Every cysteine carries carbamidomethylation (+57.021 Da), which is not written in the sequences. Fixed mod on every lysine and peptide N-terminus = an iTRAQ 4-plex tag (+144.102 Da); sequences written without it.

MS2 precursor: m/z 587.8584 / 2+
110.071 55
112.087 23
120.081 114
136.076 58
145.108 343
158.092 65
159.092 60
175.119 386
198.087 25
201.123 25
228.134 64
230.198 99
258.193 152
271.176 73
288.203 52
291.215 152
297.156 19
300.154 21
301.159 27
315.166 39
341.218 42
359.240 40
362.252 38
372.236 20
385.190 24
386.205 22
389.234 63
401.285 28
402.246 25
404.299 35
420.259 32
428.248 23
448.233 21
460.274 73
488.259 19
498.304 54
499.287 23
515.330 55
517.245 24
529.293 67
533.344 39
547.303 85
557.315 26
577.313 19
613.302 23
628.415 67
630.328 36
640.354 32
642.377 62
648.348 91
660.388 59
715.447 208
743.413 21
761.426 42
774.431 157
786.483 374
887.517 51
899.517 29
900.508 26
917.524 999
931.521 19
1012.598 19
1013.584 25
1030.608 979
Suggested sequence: IMASLNLLR
Probability: 0.99
Mods: only the fixed ones
Elemental formula: C49[13C]3H95N14[15N]O13S
Monoisotopic mass: 1173.7025 Da
Error: -0.3 ppm
Share of listed intensity explained: 64%
Bonds covered: 8 of 8
Protein: Glomulin (Glmn, Q8BZM1)
Position in protein: 469-477
Species: Mus musculus
Precursor neutral mass: 1173.702 Da
Identified fragments: imm(R-17) = 112.087, intact tag = 145.108, y1-17 = 158.092, y1 = 175.119, int SL = 201.123, int LN = 228.134, a1 = 230.198, b1 = 258.193, y2-17 = 271.176, y2 = 288.203, int SLN-18 = 297.156, int SLN = 315.166, int LNL = 341.218, int ASLN = 386.205, b2 = 389.234, y3 = 401.285, int SLNL = 428.248, b3 = 460.274, y4-17 = 498.304, y4 = 515.330, b4-18 = 529.293, b4 = 547.303, y5 = 628.415, b5-18 = 642.377, b5 = 660.388, y6 = 715.447, b6 = 774.431, y7 = 786.483, b7 = 887.517, y8-18 = 899.517, y8 = 917.524

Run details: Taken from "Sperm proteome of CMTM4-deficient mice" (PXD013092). The sample under study is from Mus musculus. The sample: material: sperm; itraq mix: Cmtm4 knockout and wild type. Proteins were subjected to digestion with trypsin. Instrument used: Q Exactive.